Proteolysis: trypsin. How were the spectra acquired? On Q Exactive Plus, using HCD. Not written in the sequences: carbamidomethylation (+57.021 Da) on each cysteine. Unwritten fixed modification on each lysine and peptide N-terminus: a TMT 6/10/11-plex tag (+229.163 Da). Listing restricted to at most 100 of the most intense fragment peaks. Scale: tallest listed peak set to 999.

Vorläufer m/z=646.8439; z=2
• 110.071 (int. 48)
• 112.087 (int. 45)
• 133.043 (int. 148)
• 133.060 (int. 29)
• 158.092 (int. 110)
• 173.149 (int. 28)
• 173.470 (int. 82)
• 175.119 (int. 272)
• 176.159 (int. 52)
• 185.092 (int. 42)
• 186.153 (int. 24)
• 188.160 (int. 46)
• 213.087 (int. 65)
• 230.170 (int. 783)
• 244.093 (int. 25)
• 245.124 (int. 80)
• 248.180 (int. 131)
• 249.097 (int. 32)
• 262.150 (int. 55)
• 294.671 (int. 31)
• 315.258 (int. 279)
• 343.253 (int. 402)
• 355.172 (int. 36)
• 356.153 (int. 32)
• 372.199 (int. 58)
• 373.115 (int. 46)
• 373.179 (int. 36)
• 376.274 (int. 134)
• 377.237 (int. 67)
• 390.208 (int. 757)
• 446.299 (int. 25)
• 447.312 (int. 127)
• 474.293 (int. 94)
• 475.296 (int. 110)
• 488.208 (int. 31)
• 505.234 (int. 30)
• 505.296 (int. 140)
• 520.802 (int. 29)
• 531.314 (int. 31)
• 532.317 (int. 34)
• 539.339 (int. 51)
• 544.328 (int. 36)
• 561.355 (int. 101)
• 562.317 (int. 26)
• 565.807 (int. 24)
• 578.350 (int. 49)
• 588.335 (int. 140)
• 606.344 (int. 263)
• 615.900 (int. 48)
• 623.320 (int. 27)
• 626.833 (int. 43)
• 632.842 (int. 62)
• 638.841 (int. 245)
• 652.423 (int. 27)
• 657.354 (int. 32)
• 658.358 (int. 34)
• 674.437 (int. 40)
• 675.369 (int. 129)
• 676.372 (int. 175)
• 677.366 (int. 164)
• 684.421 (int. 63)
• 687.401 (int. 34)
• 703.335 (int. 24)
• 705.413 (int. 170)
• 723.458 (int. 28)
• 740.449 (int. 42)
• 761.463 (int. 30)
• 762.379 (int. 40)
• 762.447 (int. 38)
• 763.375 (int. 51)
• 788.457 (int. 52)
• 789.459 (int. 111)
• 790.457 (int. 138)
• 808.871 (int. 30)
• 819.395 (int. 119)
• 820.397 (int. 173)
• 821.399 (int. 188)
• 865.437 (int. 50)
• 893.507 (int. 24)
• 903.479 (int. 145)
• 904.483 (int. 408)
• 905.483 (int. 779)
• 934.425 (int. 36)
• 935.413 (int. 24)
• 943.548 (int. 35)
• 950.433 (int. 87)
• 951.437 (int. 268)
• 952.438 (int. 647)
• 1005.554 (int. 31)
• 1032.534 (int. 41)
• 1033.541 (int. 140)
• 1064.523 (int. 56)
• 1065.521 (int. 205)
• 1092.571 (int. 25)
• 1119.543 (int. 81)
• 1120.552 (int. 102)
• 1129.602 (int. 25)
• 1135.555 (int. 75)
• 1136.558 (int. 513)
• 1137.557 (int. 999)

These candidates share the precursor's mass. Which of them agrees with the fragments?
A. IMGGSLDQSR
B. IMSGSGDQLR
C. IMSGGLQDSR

Option A: IMGGSLDQSR.

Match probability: 99%
Peak identities:
112.09 immonium R-17
158.09 y1-17
175.12 y1
230.17 cleaved tag
245.12 y2-17
262.15 y2
315.26 a1
343.25 b1
372.20 y3-18
373.18 y3-17
390.21 y3
446.30 a2
474.29 b2
488.21 y4-17
505.23 y4
531.31 b3
588.34 b4
657.35 b5-18
675.37 b5
762.38 y7
788.46 b6
819.40 y8
903.48 b7
950.43 y9